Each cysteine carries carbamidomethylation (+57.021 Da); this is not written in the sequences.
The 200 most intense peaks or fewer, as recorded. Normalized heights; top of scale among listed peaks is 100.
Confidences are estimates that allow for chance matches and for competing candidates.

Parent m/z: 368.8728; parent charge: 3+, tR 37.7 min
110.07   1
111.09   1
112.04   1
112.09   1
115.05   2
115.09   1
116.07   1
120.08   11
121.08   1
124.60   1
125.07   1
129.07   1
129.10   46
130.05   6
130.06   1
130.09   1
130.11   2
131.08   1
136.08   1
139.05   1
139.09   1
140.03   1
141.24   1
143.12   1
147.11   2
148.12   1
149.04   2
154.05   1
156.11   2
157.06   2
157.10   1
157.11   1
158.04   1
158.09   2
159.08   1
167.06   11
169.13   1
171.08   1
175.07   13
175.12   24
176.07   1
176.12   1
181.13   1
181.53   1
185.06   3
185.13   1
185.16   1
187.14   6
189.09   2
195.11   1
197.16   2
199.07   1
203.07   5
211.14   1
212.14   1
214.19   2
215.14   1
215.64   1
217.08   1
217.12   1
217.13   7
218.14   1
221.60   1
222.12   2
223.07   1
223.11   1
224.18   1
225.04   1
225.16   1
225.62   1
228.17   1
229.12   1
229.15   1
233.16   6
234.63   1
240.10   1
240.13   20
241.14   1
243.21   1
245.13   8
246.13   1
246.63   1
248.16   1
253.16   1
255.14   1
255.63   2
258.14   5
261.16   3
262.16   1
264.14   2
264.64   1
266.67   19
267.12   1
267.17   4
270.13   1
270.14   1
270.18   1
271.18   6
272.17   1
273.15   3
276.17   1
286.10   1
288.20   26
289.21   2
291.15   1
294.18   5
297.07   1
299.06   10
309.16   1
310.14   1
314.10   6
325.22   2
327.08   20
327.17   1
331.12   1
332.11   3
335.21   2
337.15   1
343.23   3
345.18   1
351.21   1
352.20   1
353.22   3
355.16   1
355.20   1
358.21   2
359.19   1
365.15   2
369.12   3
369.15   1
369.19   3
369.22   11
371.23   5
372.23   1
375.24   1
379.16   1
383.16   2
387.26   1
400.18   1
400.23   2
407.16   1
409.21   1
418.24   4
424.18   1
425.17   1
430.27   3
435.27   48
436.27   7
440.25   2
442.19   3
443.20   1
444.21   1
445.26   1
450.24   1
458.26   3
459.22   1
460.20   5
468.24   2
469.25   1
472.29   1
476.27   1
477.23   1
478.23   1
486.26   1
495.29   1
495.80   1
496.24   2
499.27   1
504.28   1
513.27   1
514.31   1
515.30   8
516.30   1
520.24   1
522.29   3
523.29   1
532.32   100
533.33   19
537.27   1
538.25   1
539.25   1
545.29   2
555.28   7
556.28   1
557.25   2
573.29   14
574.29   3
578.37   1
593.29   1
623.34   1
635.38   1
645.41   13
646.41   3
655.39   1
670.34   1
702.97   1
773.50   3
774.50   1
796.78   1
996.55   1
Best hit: DSEKIPFIR
Chance of being right: 99%
Theoretical neutral mass: 1103.5975 Da | Error: -0.8 ppm | Intensity explained: 65% | Protein: Transcription factor SOX-11 (SOX11, P35716) | Location: 92-100 | Taxon: Homo sapiens
Annotated peaks: y1 = 175.12 | y2 = 288.20 | y3 = 435.27 | y4 = 532.32 | y4^2 = 266.67 | y5 = 645.41 | y6 = 773.50 | y6^2 = 387.26 | y8^2 = 495.29 | b2 = 203.07 | b3 = 332.11 | b4 = 460.20 | b5 = 573.29 | b6 = 670.34 | b7^2 = 409.21 | y1-H2O = 157.11 | y1-NH3 = 158.09 | y2-NH3 = 271.18 | y3-NH3 = 418.24 | y4-H2O = 514.31 | y4-NH3 = 515.30 | b2-H2O = 185.06 | b3-H2O = 314.10 | b4-H2O = 442.19 | b4-H2O^2 = 221.60 | b5-H2O = 555.28 | a2 = 175.07 | a5 = 545.29 | int(SE-CO) = 189.09 | int(SE-H2O) = 199.07 | int(IP) = 211.14 | int(SE) = 217.08 | int(PF-CO) = 217.13 | int(FI-CO) = 233.16 | int(EK-H2O) = 240.13 | int(PF) = 245.13 | int(EK) = 258.14 | int(FI) = 261.16 | int(SEK-H2O) = 327.17 | int(SEK) = 345.18 | int(EKI-H2O) = 353.22 | int(IPF) = 358.21 | int(EKI) = 371.23 | int(SEKI) = 458.26 | imm(R-NH3) = 112.09 | imm(F) = 120.08 | imm(F) iso1 = 121.08 | a2 iso1 = 176.07 | y1 iso1 = 176.12 | int(PF-CO) iso1 = 218.14 | int(EK-H2O) iso1 = 241.14 | int(PF) iso1 = 246.13 | int(FI) iso1 = 262.16 | y4^2 iso1 = 267.17 | y2 iso1 = 289.21 | int(EKI) iso1 = 372.23 | y3 iso1 = 436.27 | b4-H2O iso1 = 443.20 | y8^2 iso1 = 495.80 | y4-NH3 iso1 = 516.30 | y4 iso1 = 533.33 | b5-H2O iso1 = 556.28 | b5 iso1 = 574.29 | y5 iso1 = 646.41 | y6 iso1 = 774.50

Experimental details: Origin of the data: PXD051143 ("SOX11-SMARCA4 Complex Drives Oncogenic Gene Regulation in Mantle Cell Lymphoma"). In terms of species, the sample is from Homo sapiens. Experimental condition: strain: JVM2; material: nuclear protein extract; genotype: BioID2-SOX11 fusion; treatment: doxycycline 0.1 ug/mL and biotin 50 uM; time: 24 h; extract: streptavidin pull-down of biotinylated proteins. Digested with trypsin. Run on Orbitrap Fusion Lumos, fragmented with HCD.